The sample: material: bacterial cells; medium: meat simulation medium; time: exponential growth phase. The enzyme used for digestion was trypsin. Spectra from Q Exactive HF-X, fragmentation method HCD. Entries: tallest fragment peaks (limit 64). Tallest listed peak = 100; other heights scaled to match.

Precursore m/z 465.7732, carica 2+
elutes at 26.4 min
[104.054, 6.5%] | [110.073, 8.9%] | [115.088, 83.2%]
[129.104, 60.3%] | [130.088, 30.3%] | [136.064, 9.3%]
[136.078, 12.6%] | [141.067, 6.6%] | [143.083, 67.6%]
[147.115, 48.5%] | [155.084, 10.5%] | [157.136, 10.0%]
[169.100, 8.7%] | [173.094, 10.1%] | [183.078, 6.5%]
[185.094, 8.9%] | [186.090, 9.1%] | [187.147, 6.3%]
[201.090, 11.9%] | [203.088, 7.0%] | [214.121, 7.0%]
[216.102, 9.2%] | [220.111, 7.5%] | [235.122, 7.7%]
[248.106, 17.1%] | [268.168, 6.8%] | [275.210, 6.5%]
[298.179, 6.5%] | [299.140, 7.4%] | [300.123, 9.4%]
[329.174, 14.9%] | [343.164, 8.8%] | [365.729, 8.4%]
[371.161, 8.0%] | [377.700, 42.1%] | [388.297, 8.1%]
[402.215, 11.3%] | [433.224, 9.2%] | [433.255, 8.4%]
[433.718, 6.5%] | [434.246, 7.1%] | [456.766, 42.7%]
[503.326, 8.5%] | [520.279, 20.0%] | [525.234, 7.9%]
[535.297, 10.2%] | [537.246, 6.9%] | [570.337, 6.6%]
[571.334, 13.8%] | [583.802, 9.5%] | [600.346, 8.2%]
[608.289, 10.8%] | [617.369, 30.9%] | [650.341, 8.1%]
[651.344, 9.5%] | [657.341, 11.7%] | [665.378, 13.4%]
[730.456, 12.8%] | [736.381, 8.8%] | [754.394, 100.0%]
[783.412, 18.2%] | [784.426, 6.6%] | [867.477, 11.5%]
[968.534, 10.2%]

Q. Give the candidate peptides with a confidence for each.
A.
  EAINDLKK, 99%

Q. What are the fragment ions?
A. 129.104 y1-H2O | 147.115 y1 | 456.766 precursor-H2O++ | 617.369 y5 | 130.088 y1-NH3 | 730.456 y6 | 201.090 b2 | 173.094 a2 | 343.164 IND internal | 503.326 y4 | 365.729 y6++ | 600.346 y5-NH3 | 388.297 y3 | 525.234 b5-H2O | 784.426 b7 | 275.210 y2 | 183.078 b2-H2O
Probable second peptide in the scan: AAANTTLPHSSGAAK, 3+, precursor 466.25. Ions: 143.083 b2 | 214.121 b3 | 520.279 y6 | 657.341 y7 | 754.394 y8 | 867.477 y9 | 968.534 y10